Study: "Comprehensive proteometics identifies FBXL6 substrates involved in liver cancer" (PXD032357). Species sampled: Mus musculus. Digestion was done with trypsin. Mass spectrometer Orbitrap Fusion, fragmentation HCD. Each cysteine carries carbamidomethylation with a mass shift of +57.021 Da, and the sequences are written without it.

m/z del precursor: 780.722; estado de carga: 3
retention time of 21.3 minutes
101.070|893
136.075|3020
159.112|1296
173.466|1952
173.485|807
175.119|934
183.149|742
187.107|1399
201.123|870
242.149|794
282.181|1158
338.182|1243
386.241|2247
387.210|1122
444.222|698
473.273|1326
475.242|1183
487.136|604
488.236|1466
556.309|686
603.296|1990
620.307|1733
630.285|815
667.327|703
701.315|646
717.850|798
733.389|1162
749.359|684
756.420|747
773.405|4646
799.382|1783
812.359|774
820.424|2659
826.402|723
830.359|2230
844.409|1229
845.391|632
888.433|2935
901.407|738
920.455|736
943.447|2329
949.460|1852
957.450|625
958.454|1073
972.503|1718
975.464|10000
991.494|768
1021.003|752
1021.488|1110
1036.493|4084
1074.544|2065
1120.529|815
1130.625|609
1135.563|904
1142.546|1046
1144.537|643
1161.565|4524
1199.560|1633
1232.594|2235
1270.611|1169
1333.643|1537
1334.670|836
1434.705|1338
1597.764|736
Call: VSLSNK[GG]YTTASVSDGLQHYR (confidence 99%)
Monoisotopic mass: 2339.1506 Da
Intensity explained: 56%
Bonds covered: 16 of 19
Source protein: E3 ubiquitin/ISG15 ligase TRIM25 (Trim25, Q61510)
Residues: 475-494
Organism: Mus musculus
Residues the ladder does not order: V1-S2, S4-N5, G15-L16
Annotated peaks: 101.070 imm(Q); 136.075 imm(Y); 159.112 a2+; 175.119 y1+; 187.107 b2+; 201.123 internal SL; 242.149 internal LQ; 282.181 b3-H2O+; 338.182 y2+; 387.210 y6++; 444.222 internal SNK[GG]; 475.242 y3+; 488.236 y8++; 603.296 y4+; 667.327 y12++; 717.850 y13++; 773.405 y6+; 799.382 y14++; 888.433 y7+; 920.455 y15++; 957.450 y8-H2O+; 975.464 y8+; 1021.003 y17++; 1074.544 y9+; 1144.537 y10-NH3+; 1161.565 y10+; 1232.594 y11+; 1333.643 y12+; 1434.705 y13+; 1597.764 y14+